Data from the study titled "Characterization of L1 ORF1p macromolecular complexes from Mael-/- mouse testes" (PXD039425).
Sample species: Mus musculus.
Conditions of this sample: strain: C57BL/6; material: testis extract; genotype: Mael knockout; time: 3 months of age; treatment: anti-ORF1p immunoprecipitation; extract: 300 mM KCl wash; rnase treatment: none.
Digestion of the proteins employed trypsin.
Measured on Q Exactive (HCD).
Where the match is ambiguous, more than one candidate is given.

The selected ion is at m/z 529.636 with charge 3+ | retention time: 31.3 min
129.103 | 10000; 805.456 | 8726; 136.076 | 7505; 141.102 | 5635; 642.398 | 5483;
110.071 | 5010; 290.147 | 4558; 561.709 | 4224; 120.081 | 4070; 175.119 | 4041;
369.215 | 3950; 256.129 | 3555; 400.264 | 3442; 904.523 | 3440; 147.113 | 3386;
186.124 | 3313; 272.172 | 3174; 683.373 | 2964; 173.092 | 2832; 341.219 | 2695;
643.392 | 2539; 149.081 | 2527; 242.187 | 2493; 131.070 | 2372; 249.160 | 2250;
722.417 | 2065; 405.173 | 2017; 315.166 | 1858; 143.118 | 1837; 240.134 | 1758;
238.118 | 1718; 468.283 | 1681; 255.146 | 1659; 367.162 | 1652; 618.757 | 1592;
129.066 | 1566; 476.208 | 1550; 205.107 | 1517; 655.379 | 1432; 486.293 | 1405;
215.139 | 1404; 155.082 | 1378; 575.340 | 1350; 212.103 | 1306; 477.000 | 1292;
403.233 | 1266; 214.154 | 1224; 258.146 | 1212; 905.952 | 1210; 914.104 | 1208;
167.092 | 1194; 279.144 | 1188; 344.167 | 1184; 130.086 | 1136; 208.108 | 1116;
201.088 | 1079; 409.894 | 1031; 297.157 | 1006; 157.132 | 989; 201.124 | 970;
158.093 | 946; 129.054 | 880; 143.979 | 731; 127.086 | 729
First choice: (cam)-KEPGTLVYIEKPR
Confidence: tentative
Not ruled out: KE(cam)PGTLVYIEKPR, speculative; K(cam)EPGTLVYIEKPR, speculative
The doubt is over which residue is modified.
Explained peaks under the best match: 175.119 -> y1, 272.172 -> y2, 400.264 -> y3, 642.398 -> y5, 805.456 -> y6, 403.233 -> y6++, 904.523 -> y7, 186.124 -> b1, 315.166 -> b2, 683.373 -> b6, 158.093 -> y1-NH3, 255.146 -> y2-NH3, 297.157 -> b2-H2O, 149.081 -> b2-H2O++, 655.379 -> a6, 238.118 -> int(PGT-H2O), 256.129 -> int(PGT), 369.215 -> int(PGTL), 468.283 -> int(IEKP), 136.076 -> imm(Y)